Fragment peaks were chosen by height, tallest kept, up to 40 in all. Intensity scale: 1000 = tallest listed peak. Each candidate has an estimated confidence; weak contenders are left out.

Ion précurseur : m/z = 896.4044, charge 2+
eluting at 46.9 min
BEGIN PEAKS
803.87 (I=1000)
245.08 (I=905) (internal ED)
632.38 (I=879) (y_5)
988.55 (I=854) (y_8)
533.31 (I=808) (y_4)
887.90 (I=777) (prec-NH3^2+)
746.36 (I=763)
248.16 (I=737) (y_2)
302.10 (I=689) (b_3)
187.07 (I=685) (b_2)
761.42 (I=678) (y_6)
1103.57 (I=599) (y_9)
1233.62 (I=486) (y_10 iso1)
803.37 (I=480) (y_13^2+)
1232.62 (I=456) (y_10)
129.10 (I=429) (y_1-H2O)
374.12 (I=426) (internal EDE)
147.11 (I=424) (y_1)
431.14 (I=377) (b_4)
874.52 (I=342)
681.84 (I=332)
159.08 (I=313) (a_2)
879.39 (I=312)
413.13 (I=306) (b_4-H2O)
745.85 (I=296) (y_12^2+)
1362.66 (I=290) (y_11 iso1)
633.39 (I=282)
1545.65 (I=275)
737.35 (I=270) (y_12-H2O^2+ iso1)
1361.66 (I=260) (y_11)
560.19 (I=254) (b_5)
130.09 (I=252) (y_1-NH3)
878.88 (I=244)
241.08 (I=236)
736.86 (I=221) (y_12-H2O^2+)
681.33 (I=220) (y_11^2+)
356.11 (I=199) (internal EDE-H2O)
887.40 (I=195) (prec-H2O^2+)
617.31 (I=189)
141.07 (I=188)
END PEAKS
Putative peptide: GEDEEEN[+0.9840]NLEVRETK
Match confidence: high
Modifications: deamidation on N7; Molecular formula: C71H114N20O34; Theoretical neutral mass: 1790.7806 Da; Protein: Dolichyl-diphosphooligosaccharide--protein glycosyltransferase subunit 1 (RPN1, P04843); Observed mass: 1790.794 Da; Residues whose order the peaks leave open: G1-E2, N8-L9, R12-E13

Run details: Organism: Homo sapiens. Conditions of this sample: method: Q Exactive, LC-MS/MS. The peptides result from digestion with trypsin. Acquired with HCD fragmentation.